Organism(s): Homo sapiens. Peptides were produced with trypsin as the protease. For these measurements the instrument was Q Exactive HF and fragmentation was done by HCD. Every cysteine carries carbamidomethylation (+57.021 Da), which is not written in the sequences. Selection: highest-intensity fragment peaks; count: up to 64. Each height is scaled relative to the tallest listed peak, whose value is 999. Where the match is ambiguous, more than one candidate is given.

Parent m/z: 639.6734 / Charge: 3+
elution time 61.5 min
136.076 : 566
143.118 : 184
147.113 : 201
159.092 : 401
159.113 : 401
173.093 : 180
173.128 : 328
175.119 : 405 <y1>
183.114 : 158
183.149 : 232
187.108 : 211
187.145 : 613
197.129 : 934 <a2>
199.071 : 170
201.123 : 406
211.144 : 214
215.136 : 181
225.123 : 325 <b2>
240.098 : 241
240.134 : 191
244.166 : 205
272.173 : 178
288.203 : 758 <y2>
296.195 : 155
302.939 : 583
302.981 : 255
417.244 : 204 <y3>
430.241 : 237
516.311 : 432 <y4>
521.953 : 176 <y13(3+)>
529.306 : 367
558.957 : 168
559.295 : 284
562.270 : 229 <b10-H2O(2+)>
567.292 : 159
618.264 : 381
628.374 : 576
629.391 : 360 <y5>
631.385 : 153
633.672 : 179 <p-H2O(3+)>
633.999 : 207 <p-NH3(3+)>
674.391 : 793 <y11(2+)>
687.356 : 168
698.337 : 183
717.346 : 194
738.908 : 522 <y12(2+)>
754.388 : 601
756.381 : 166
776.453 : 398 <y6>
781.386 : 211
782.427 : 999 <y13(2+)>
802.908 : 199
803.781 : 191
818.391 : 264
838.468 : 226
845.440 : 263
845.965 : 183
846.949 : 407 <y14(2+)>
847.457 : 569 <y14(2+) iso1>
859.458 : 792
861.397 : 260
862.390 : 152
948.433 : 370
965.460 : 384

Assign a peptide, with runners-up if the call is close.
(-17.03)-QIESESERKAFIVELR - confident, 99%